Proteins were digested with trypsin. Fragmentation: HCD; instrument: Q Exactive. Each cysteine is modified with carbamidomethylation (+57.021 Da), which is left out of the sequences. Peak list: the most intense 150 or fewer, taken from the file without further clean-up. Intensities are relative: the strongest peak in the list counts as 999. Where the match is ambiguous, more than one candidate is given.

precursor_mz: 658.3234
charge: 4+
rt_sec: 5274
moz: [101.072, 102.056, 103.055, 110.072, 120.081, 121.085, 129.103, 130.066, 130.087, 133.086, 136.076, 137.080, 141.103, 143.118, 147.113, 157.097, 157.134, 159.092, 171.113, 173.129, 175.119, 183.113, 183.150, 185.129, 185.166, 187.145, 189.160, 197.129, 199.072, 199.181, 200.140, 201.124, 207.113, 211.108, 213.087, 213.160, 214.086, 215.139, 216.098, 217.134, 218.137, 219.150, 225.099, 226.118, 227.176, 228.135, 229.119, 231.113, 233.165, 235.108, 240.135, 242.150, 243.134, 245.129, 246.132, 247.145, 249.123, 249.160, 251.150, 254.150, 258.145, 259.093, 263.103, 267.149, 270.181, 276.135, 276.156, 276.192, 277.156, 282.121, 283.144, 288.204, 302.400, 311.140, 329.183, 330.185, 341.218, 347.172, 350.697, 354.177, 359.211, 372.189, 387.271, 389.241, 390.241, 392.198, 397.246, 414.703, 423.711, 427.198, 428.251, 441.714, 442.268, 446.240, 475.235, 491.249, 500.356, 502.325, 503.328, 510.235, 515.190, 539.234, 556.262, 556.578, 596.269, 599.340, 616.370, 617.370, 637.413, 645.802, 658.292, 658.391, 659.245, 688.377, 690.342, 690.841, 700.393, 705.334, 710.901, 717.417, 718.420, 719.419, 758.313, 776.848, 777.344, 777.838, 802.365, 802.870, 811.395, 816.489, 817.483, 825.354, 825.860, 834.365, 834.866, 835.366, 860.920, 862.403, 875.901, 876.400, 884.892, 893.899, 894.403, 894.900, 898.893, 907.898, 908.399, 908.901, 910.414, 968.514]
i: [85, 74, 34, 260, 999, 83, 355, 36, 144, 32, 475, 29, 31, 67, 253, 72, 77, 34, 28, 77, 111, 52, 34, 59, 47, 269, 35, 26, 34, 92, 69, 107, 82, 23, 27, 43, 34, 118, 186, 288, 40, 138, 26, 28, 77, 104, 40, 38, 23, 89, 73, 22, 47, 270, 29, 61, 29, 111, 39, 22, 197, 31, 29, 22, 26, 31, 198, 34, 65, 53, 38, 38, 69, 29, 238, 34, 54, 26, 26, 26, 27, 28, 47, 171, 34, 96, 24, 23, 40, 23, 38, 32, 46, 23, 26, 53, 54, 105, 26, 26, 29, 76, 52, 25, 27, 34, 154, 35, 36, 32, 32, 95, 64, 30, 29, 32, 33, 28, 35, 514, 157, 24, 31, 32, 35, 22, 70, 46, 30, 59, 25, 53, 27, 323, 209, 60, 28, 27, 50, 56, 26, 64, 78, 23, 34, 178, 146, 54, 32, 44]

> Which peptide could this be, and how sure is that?
  PFFM[+15.9949]K[+114.0429]EVGSHFDDFVTNLIEK - very strong

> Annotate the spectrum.
147.113 y1 +K, 276.156 y2 +E, 389.241 y3 +I, 502.325 y4 +L, 616.370 y5 +N, 717.417 y6 +T, 359.211 y6^2, 816.489 y7 +V, 811.395 y14^2, 245.129 b2 +PF, 392.198 b3 +F, 539.234 b4 +M[+15.9949], 910.414 b6 +K[+114.0429]E, 645.802 b10^2, 776.848 b12^2 +FD, 834.365 b13^2 +D, 556.578 b13^3, 907.898 b14^2 +F, 129.103 y1-18, 130.087 y1-17, 258.145 y2-18, 599.340 y5-17, 700.393 y6-17, 350.697 y6-17^2, 475.235 b4-64, 825.354 b13-18^2, 898.893 b14-18^2, 217.134 a2, 157.097 internal-VG, 173.129 internal-VT-28, 183.113 internal-VT-18, 199.181 internal-LI-28, 200.140 internal-NL-28, 201.124 internal-VT, 211.108 internal-EV-18, 215.139 internal-IE-28, 216.098 internal-TN, 219.150 internal-FV-28, 225.099 internal-SH, 227.176 internal-LI, 228.135 internal-NL, 229.119 internal-EV, 235.108 internal-FD-28, 243.134 internal-IE, 247.145 internal-FV, 263.103 internal-FD, 282.121 internal-GSH, 329.183 internal-TNL, 341.218 internal-NLI, 354.177 internal-K[+114.0429]E-18, 372.189 internal-K[+114.0429]E, 428.251 internal-VTNL, 442.268 internal-TNLI, 515.190 internal-HFDD, 102.056 imm E, 110.072 imm H, 120.081 imm F, 121.085 imm F iso1, 218.137 a2 iso1, 246.132 b2 iso1, 330.185 internal-TNL iso1, 390.241 y3 iso1, 503.328 y4 iso1, 617.370 y5 iso1, 718.420 y6 iso1, 719.419 y6 iso2, 777.344 b12^2 iso1, 825.860 b13-18^2 iso1, 834.866 b13^2 iso1, 835.366 b13^2 iso2, 908.399 b14^2 iso1, 908.901 b14^2 iso2

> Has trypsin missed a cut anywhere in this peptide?
None present.

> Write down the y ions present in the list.
y1, y2, y3, y4, y5, y6, y7 and y14.

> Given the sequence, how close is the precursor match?
+4.6 ppm, based on a calculated m/z of 658.3203.